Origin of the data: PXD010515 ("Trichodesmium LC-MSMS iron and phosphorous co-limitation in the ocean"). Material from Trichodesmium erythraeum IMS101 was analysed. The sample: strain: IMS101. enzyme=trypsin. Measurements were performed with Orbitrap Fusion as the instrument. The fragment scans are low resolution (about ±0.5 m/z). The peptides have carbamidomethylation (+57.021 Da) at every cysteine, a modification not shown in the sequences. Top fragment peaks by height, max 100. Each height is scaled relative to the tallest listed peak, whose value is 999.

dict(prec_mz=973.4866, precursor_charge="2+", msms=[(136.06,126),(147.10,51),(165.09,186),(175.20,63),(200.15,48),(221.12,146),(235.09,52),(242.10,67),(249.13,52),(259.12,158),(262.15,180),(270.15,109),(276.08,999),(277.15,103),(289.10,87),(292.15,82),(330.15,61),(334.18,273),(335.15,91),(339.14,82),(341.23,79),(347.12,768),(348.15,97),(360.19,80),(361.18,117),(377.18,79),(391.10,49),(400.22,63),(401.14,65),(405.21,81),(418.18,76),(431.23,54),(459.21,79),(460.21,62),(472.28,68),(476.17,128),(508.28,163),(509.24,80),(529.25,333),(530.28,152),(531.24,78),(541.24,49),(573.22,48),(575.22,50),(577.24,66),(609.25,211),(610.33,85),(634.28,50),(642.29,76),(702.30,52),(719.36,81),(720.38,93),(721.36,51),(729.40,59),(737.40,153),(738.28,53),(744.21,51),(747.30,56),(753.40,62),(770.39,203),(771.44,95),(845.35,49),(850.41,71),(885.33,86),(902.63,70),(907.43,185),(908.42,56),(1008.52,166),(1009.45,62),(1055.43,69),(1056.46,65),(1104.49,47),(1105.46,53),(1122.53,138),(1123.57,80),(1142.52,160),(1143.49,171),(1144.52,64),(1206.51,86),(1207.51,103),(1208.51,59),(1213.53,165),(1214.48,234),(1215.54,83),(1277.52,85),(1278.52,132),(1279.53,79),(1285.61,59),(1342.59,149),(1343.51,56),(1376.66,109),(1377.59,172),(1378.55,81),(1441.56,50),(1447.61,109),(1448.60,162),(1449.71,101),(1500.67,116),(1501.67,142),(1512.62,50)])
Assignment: FQAVGTGYNTGLQTFVDK
Est. probability: 99%
Not ruled out: none found
Theoretical neutral mass: 1944.9581 Da
Precursor mass error: +0.3 ppm
Explained intensity: 41%
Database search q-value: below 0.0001
Protein match: Stress protein (Tery_5063, Q10UV7)
Position in protein: 170-187
Species: Trichodesmium erythraeum
Observed mass: 1944.959 Da
Fragment ions: b2 = 276.08, b3 = 347.12, y5 = 609.25, y8 = 907.43, y2 = 262.15, y9 = 1008.52, y4 = 508.28, b2-NH3 = 259.12, y6 = 737.40, y12 = 1342.59, y10 = 1122.53, immonium Y = 136.06, y3 = 361.18, y14 = 1500.67, y6-NH3 = 720.38, y5 iso1 = 610.33, y6-H2O = 719.36, y10 iso1 = 1123.57, a4 = 418.18, y7 = 850.41, y9 iso1 = 1009.45, b3-NH3 = 330.15, y11 = 1285.61, y8 iso1 = 908.42, y12 iso1 = 1343.51, y10-NH3 = 1105.46, y6 iso1 = 738.28, y6-NH3 iso1 = 721.36, y1 = 147.10, y10-H2O = 1104.49